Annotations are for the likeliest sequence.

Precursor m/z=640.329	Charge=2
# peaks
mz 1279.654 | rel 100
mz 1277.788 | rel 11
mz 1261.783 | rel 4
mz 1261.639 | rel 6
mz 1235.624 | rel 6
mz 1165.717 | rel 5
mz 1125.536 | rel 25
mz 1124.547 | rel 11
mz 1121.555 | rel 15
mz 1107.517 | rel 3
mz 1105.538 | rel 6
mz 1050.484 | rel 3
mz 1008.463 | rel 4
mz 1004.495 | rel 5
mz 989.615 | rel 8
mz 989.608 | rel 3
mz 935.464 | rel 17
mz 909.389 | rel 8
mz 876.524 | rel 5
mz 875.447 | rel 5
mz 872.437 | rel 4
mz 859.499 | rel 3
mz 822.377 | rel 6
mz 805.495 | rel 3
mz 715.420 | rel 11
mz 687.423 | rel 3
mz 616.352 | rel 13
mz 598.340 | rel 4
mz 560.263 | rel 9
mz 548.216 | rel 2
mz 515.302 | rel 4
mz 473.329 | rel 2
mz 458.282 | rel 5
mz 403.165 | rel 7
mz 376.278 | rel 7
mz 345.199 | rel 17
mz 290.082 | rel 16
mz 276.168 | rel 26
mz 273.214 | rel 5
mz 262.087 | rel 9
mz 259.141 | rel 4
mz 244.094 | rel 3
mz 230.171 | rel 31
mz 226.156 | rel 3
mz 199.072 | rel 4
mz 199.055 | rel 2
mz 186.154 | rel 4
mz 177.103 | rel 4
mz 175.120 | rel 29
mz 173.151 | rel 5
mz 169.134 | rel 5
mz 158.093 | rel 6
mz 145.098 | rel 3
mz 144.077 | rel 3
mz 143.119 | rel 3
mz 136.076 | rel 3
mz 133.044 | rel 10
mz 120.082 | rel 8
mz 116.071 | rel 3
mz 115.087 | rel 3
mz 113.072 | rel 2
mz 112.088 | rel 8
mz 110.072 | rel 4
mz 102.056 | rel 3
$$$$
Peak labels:
immonium E: 102.056
immonium R-NH3: 112.088
immonium C(cam): 133.044
y1-NH3: 158.093
y1: 175.120
tag ion: 230.171
y2-NH3: 259.141
y2: 276.168
b1: 345.199
b2: 458.282
b3: 515.302
y4-NH3: 548.216
b4-H2O: 598.340
b4: 616.352
a5: 687.423
b5: 715.420
y7: 822.377
b6: 875.447
y8: 935.464
b7: 1004.495
b8: 1105.538
p: 1279.654
First choice: [+229.1629]-DLGTVC[+57.0215]ETR
Confidence: 0.99
Elemental formula: C49[13C]4H91N14[15N]O19S; Monoisotopic mass: 1278.6441 Da; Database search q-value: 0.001; Organism: Cupriavidus necator; Observed mass: 1278.643 Da; Residues the ladder does not order: none

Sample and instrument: Species: Cupriavidus necator H16. Conditions of this sample: strain: H16; material: cells. Protease used: trypsin. Data were collected on Q Exactive. Fragment m/z values are singly charged equivalents where a charge could be assigned, and as recorded otherwise.